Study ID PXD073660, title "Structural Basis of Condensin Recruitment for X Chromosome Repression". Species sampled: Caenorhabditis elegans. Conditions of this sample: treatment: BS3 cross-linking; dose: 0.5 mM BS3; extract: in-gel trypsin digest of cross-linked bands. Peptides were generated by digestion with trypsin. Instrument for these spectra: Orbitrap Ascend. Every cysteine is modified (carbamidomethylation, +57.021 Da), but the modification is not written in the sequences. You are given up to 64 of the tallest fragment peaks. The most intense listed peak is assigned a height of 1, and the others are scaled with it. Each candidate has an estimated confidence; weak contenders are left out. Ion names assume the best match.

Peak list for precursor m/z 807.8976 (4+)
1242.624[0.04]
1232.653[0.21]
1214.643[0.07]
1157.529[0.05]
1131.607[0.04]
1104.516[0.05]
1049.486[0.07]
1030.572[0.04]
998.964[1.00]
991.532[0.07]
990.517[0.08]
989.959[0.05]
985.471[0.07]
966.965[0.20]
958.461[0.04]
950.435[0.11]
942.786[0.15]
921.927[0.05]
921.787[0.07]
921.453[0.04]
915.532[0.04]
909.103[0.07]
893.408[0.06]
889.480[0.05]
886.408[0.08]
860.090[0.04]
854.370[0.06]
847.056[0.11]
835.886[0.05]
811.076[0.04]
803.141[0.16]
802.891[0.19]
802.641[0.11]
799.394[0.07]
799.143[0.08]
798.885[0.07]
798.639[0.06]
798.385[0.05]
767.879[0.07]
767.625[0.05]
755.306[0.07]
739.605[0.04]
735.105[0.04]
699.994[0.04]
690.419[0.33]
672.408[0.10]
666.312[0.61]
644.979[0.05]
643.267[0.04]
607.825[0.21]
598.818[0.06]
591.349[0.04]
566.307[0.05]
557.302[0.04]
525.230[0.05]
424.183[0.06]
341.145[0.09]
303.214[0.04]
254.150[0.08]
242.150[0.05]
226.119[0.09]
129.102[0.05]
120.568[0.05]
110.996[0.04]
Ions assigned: 755.306 is y6+, 854.370 is y7+, 1104.516 is y9+, 835.886 is y14++, 886.408 is y15++, 921.927 is y16++, 950.435 is y17++, 998.964 is y18++, 666.312 is y18+++, 1049.486 is y19++, 699.994 is y19+++, 1157.529 is y21++, 847.056 is y23+++, 591.349 is b5+, 690.419 is b6+, 915.532 is b8+, 1131.607 is b10+, 566.307 is b10++, 1232.653 is b11+, 129.102 is y1-H2O+, 966.965 is y18-CH4SO++, 989.959 is y18-H2O++, 672.408 is b6-H2O+, 557.302 is b10-H2O++, 1214.643 is b11-H2O+, 607.825 is b11-H2O++, 226.119 is internal PQ, 341.145 is internal PQD
Sequence: KTIFTVPQDTTPGATSNDLHHLVSVM(ox)CDK (fairly high)
Chemical formula: C138H222N38O47S2
Bond coverage: 12 of 28
From protein: Condensin complex subunit 1 (dpy-28, Q9U2M1)
Position in protein: 1084-1112
Taxon: Caenorhabditis elegans
Neutral mass: 3227.561 Da
Order not fixed by the main ion series: K1-T5, P7-Q8, D9-T10, S16-H20, H21-L22, S24-K29